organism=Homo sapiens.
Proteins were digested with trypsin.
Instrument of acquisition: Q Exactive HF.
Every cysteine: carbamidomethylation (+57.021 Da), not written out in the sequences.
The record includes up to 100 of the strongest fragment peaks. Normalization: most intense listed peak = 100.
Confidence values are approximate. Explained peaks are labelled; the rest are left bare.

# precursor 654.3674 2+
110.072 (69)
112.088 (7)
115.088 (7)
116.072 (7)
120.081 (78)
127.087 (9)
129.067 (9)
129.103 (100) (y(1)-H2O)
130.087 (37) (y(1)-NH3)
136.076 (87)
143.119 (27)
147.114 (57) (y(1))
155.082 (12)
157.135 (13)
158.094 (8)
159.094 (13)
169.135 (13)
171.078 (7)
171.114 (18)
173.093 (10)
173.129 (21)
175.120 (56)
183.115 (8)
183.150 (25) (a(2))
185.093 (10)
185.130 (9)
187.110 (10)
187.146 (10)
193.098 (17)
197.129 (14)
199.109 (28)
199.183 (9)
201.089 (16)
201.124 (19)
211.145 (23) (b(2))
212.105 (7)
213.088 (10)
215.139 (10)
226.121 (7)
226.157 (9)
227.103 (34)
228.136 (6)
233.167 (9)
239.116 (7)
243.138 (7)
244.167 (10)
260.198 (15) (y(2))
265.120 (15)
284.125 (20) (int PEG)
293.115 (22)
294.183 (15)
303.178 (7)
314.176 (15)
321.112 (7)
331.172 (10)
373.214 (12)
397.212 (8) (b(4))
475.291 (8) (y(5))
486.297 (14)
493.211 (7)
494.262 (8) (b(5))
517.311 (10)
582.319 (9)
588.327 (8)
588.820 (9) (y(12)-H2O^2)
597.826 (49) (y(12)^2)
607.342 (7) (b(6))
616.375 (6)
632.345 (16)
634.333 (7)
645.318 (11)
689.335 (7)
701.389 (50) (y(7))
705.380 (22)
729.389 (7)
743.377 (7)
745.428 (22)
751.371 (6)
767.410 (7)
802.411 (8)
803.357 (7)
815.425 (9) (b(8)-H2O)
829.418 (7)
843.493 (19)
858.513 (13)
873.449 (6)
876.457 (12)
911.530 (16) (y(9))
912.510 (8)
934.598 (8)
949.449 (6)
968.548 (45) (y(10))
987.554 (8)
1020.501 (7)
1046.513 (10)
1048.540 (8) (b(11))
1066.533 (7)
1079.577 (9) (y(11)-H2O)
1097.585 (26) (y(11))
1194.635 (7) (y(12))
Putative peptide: LPEGPLPEGASLK
Confidence in the match: near certain
Runners-up: -
Mods: none; Theoretical neutral mass: 1306.7133 Da; Explained intensity: 32%; Bond coverage: 9 of 12; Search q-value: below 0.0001; Precursor neutral mass: 1306.720 Da; Order not fixed by the main ion series: P7-E8, G9-S11